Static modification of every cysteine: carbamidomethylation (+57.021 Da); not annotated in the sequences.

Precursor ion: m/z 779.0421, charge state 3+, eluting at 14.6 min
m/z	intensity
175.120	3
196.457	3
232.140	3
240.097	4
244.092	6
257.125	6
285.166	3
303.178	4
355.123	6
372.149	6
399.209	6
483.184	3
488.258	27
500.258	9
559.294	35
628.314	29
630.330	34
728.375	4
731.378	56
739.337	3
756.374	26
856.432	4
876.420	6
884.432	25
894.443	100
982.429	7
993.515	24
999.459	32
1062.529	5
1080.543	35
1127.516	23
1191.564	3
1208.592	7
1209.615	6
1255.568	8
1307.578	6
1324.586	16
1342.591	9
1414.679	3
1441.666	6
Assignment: RQNTQQQDQQSVYTAAGQAGR [99%]
PTMs: none | Elemental formula: C93H151N35O36 | Calculated monoisotopic mass: 2334.1061 Da | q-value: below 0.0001 | From protein: PSP1 C-terminal domain-containing protein (SMACR_02460, A0A8S8ZNC2) | Residues: 760-780 | Stretches of unproven order: R1-Q2, G17-Q18
Peak identities: 894.443 y9, 731.378 y8, 559.294 y6, 1080.543 y11, 630.330 y7, 999.459 b8, 628.314 b5, 488.258 y5, 756.374 b6, 884.432 b7, 993.515 y10, 1127.516 b9, 1324.586 b11-H2O, 500.258 b4, 1255.568 b10, 1208.592 y12, 982.429 b8-NH3, 399.209 b3, 244.092 QD internal, 257.125 QQ internal, 372.149 QQD internal, 1441.666 b12, 1062.529 y11-H2O, 303.178 y3, 856.432 a7, 728.375 a6, 1191.564 y12-NH3, 232.140 y2, 285.166 b2, 175.120 y1

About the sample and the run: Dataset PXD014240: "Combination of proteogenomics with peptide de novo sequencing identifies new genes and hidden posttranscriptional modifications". Species: Sordaria macrospora. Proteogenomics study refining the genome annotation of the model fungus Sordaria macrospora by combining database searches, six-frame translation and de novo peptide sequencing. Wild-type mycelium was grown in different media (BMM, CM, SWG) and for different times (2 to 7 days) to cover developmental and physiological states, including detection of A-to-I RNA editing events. Sample details: strain: R19027 (wild type); genotype: wild type; genome: PRJNA391581; material: mycelium; time: 7 days; medium: BMM liquid medium; method: trypsin digestion, pH 8. Digestion of the proteins employed trypsin.